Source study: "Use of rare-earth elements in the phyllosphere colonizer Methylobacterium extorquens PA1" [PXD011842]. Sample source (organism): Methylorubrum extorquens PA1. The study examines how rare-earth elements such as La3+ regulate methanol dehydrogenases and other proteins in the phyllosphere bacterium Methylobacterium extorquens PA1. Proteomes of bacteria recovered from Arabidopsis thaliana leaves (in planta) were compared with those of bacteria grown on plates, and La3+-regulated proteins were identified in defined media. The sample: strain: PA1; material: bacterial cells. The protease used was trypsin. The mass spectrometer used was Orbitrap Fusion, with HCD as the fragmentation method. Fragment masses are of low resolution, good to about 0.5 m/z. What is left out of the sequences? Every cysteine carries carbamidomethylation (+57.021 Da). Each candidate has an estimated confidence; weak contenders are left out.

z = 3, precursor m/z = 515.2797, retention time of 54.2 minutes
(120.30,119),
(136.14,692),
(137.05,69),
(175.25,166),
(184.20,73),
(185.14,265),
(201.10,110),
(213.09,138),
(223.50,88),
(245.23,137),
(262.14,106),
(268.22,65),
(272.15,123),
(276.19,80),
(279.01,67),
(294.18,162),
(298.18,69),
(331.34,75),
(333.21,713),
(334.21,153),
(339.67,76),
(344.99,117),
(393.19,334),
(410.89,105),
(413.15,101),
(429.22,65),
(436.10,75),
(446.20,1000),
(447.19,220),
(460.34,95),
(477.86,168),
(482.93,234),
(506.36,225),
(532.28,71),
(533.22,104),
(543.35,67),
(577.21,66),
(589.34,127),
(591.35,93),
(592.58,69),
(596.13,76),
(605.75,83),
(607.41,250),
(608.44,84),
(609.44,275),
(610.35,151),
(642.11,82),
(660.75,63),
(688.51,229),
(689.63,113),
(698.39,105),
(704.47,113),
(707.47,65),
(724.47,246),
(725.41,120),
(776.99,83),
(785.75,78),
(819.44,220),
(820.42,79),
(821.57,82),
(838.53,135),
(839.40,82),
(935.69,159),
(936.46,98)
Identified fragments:
175.25 y1 +R
262.14 y2 +S
333.21 y3 +A
446.20 y4 +L
609.44 y5 +Y
724.47 y6 +D
838.53 y7 +N
294.18 b3 +GVH
393.19 b4 +V
506.36 b5 +I
607.41 b6 +T
935.69 b9 +VND
642.11 b12 2+ +YLA
429.22 y4-NH3
591.35 y5-H2O
707.47 y6-NH3
276.19 b3-H2O
589.34 b6-H2O
688.51 b7-H2O
344.99 b7-H2O 2+
410.89 b8 2+ or y7-H2O 2+
136.14 immonium Y
447.19 y4 M+1
608.44 b6 M+1
689.63 b7-H2O M+1
725.41 y6 M+1
839.40 y7 M+1
Candidate: GVHVITVNDYLASR
Confidence in the match: 0.99
Error: +1.2 ppm; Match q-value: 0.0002; Species: Methylorubrum extorquens; Measured neutral mass: 1542.817 Da; Residues whose order the peaks leave open: G1-H3